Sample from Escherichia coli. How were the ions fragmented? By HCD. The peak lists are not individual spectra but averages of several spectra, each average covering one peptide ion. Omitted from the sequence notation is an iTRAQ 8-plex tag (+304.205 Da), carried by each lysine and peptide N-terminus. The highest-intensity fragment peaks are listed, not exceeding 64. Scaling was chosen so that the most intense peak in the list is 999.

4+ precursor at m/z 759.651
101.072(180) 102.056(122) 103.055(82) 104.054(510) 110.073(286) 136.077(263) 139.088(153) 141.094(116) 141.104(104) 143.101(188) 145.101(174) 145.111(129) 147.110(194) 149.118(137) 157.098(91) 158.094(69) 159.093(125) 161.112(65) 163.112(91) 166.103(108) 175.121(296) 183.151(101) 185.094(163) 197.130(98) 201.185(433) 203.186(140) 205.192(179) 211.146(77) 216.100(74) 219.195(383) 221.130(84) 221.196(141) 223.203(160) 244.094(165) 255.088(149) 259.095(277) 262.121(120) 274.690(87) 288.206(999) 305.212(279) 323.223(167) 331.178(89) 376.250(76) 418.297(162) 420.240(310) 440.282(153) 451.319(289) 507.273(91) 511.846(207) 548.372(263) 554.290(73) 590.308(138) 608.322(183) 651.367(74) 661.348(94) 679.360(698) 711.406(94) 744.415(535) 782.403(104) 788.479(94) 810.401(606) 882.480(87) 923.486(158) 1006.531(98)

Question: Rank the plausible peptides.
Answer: N(deam)STAMLTTFNEVNMKPIMDLR
ID confidence: firm

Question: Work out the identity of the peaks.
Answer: imm E (102.06) | imm M (104.05) | y1-NH3 (158.09) | y1 (175.12) | y2 (288.21) | tag ion (305.21) | b1 (420.24) | b2 (507.27) | b3-H2O (590.31) | b3 (608.32) | a4 (651.37) | b4-H2O (661.35) | b4 (679.36) | y9++ (711.41) | y6 (744.42) | a5 (782.40) | b5 (810.40) | y12++ (882.48) | b6 (923.49) | y14++ (1006.53)

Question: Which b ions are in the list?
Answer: b1, b2, b3, b4, b5 and b6.

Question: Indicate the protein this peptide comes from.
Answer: Dihydrolipoyllysine-residue succinyltransferase component of 2-oxoglutarate dehydrogenase complex (sucB, P0AFG6), residues 197 to 217.

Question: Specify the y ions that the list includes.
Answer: y1, y2, y6, y9, y12 and y14.